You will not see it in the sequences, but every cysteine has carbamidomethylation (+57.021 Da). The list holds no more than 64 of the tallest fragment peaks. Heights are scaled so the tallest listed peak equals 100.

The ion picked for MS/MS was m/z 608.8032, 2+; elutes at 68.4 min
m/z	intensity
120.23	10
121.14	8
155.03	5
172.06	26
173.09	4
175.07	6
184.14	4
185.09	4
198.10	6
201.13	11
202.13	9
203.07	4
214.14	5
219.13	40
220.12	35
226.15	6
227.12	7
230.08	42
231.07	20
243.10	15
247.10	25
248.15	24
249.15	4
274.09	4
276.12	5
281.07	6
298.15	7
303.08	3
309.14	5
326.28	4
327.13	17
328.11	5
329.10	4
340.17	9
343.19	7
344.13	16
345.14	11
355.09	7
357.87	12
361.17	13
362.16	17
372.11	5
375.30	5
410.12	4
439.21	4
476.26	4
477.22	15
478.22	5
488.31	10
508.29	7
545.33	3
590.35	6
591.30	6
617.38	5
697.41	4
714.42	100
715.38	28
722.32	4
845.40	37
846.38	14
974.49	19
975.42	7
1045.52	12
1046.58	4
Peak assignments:
| m/z | ion |
|---|---|
| 175.07 | y1 |
| 276.12 | y2 |
| 375.30 | y3 |
| 488.31 | y4 |
| 617.38 | y5 |
| 309.14 | y5++ |
| 714.42 | y6 |
| 357.87 | y6++ |
| 845.40 | y7 |
| 974.49 | y8 |
| 1045.52 | y9 |
| 172.06 | b2 |
| 243.10 | b3 |
| 372.11 | b4 |
| 697.41 | y6-NH3 |
| 155.03 | b2-NH3 |
| 226.15 | b3-NH3 |
| 355.09 | b4-NH3 |
| 344.13 | a4 |
| 715.38 | y6 iso1 |
| 846.38 | y7 iso1 |
| 975.42 | y8 iso1 |
| 1046.58 | y9 iso1 |
Top candidate: GNAEMPEIVTR (confidence 0.99)
Formula: C50H85N15O18S; Theoretical neutral mass: 1215.5918 Da; Matched intensity: 45%; Residues the ladder does not order: G1-N2

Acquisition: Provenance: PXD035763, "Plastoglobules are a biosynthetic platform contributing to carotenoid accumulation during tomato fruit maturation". The sample is from Solanum lycopersicum. Plastoglobules were isolated from chloroplasts of mature green tomato fruit and chromoplasts of ripe red fruit. Their proteomes were compared to test whether chromoplast plastoglobules act as a carotenoid biosynthesis platform. Two independent biological replicates were analysed per plastid type. Sample details: strain: Micro-Tom; material: fruit plastoglobules. The protease here was trypsin. MS instrument: Orbitrap Exploris 480. MS2 resolution: low (0.5 m/z tolerance).